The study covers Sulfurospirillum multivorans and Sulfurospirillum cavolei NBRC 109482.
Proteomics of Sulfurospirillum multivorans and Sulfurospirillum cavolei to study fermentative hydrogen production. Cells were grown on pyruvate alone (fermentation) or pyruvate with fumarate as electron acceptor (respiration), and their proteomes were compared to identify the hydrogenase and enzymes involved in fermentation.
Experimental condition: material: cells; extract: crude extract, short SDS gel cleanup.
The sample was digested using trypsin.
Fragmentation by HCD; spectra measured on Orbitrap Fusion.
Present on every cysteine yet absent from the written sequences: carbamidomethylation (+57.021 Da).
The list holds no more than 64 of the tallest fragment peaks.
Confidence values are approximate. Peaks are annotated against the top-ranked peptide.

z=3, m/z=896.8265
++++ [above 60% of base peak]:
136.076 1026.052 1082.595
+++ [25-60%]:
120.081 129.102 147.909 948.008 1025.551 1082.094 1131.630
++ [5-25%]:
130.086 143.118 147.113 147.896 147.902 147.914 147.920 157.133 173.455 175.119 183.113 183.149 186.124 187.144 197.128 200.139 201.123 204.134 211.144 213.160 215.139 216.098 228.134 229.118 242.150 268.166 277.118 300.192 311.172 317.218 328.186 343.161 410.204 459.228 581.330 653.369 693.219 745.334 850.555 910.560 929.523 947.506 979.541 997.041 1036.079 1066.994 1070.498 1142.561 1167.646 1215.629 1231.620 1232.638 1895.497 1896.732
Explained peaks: 175.12: y1, 947.51: y18 2+, 997.04: y19 2+, 1025.55: y20 2+, 1082.09: y21 2+, 1131.63: y22 2+, 242.15: b3, 410.20: b5-NH3, 1167.65: b25-NH3 2+, 143.12: a2, 268.17: GIP internal, 136.08: imm(Y), 948.01: y18 2+ iso1, 1026.05: y20 2+ iso1, 1082.60: y21 2+ iso1
Top hit: LGANAVLGVSMAVARASAMSLGIPLYR (high)
Modified residues: none
Molecular formula: C118H202N34O33S2
Share of listed intensity explained: 43%
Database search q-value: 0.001
Protein: Enolase (eno, A0AA86ARF9)
Measured neutral mass: 2687.458 Da
Order not shown by the fragments: L1-A3, N4-A5, S10-Y26